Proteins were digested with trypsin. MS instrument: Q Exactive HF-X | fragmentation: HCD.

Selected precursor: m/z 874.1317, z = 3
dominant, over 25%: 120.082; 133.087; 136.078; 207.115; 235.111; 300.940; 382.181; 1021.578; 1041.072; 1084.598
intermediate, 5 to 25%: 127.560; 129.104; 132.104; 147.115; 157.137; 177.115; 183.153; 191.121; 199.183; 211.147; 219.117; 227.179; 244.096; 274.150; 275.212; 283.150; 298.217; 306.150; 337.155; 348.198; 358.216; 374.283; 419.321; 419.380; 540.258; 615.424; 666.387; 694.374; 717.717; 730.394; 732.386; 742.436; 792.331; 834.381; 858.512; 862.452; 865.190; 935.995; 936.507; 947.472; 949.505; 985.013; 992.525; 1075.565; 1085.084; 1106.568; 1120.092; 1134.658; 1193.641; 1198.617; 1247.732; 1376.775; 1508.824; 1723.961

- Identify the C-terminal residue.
  That is lysine (K).

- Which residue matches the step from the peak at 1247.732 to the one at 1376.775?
  Gap: 129.043 | Match: glutamate (E) | Residue mass: 129.043

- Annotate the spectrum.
  immonium F: 120.082
y1-18: 129.104
immonium Y: 136.078
y1: 147.115
int(PL-28): 183.153
int(FA-28): 191.121
int(LL-28): 199.183
a2: 207.115
int(PL): 211.147
int(FA): 219.117
int(LL): 227.179
b2: 235.111
int(NE): 244.096
y2: 275.212
int(FAS): 306.150
int(LFS): 348.198
int(PLF): 358.216
y3: 374.283
b3: 382.181
b5: 540.258
y5: 615.424
b7-18: 732.386
y7: 858.512
y14(2+): 862.452
y15(2+): 935.995
y16(2+): 992.525
y8: 1021.578
y17(2+): 1041.072
y18-18(2+): 1075.565
y18(2+): 1084.598
y19(2+): 1120.092
y9: 1134.658
y20(2+): 1193.641
y10: 1247.732
y11: 1376.775

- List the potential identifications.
  AYFASPLFSEMELLYNEQLVKK (confident, 99%)